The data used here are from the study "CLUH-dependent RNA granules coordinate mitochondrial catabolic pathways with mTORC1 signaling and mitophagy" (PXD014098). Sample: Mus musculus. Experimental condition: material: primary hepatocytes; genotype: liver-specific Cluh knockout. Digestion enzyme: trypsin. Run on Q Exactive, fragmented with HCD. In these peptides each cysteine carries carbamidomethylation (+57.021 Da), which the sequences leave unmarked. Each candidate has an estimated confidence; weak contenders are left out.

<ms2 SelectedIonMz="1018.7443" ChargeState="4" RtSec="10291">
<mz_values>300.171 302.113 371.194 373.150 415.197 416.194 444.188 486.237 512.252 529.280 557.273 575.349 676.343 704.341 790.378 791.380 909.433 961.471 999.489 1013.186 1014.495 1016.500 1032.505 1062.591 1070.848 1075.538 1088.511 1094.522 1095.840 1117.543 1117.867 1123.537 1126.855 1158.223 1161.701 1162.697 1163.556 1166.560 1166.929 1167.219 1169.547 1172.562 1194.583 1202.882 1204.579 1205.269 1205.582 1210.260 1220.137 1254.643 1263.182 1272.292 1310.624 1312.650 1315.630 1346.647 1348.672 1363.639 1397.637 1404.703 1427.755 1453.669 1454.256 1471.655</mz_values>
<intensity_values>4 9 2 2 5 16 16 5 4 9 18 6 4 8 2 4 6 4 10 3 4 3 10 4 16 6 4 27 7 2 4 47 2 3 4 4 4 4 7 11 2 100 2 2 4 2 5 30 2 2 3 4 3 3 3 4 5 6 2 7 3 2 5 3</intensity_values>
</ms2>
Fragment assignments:
* 575.35 = y_5
* 1094.52 = y_19^2
* 1194.58 = y_21^2
* 1363.64 = y_25^2
* 909.43 = y_25^3
* 961.47 = y_26^3
* 999.49 = y_27^3
* 1032.51 = y_28^3
* 1070.85 = y_29^3
* 1123.54 = y_31^3
* 1172.56 = y_32^3
* 1210.26 = y_33^3
* 1272.29 = y_34^3
* 1310.62 = y_35^3
* 444.19 = b_4
* 557.27 = b_5
* 704.34 = b_6
* 791.38 = b_7
* 1346.65 = b_12
* 790.38 = b_15-18^2
* 416.19 = a_4
* 529.28 = a_5
* 676.34 = a_6
* 1014.50 = p-17^4
* 300.17 = internal WL
* 302.11 = internal DW
* 373.15 = internal ADW
* 415.20 = internal DWL
* 486.24 = internal ADWL
ID: AADWLFSADVNRPPGSTVYTCMLNQRGGTESDLTVSR 90%
Chemical formula: C173H271N51O59S2
Monoisotopic mass: 4070.9215 Da
Bonds covered: 14 of 36
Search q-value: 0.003
Protein's organism: Mus musculus
Neutral mass: 4070.948 Da